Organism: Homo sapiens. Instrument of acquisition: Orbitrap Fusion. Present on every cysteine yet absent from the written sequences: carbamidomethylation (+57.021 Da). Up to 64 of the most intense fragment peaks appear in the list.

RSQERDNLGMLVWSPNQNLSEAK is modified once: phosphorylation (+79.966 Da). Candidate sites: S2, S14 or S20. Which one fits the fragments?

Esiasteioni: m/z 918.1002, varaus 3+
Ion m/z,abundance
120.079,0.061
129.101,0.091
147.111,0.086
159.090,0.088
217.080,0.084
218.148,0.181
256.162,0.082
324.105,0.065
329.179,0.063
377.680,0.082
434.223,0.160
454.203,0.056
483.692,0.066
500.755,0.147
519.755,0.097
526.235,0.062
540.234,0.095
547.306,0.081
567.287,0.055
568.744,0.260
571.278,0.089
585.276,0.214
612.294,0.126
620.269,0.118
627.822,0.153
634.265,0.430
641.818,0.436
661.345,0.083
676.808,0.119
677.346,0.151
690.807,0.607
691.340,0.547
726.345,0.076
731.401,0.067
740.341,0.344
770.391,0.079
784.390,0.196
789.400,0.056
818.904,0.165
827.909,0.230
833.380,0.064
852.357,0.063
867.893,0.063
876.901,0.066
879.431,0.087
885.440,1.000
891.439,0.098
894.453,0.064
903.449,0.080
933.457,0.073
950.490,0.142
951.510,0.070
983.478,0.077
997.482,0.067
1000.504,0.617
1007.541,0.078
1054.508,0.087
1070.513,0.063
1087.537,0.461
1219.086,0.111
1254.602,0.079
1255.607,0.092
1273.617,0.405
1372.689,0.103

The assignment to S2 agrees with b10^2 at 634.265, b11^2 at 690.807 and y10 at 1087.537, while the assignment to S14 does not. b11^2 at 690.807, y9 at 1000.504 and y10 at 1087.537 can be matched with the modification on S2, but not with it on S20. Localized to S2: RS(+79.97)QERDNLGMLVWSPNQNLSEAK.

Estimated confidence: secure, 99%
Ion assignments: 129.10 (y1-H2O), 147.11 (y1), 159.09 (Imm-W), 217.08 (internal-SE), 218.15 (y2), 324.11 (b2), 329.18 (y3-H2O), 377.68 (b6-H3PO4^2), 434.22 (y4), 454.20 (internal-PNQN), 483.69 (b7^2), 500.76 (y9^2), 519.76 (b9-H3PO4^2), 540.23 (b8^2), 547.31 (y5), 567.29 (internal-PNQNL), 568.74 (b9^2), 585.28 (b10-H3PO4^2), 634.27 (b10^2), 641.82 (b11-H3PO4^2), 661.35 (y6), 690.81 (b11^2), 740.34 (b12^2), 784.39 (b13-H3PO4^2), 789.40 (y7), 827.91 (b14-H3PO4^2), 833.38 (b13^2), 867.89 (b14-H2O^2), 876.90 (b14^2), 885.44 (prec-H3PO4^3), 903.45 (y8), 933.46 (b16-H3PO4^2), 983.48 (y9-NH3), 997.48 (b17-H3PO4^2), 1000.50 (y9), 1054.51 (b18-H3PO4^2), 1070.51 (y10-NH3), 1087.54 (y10), 1219.09 (b21-H3PO4^2), 1254.60 (b22-H3PO4^2), 1255.61 (y11-H2O), 1273.62 (y11), 1372.69 (y12)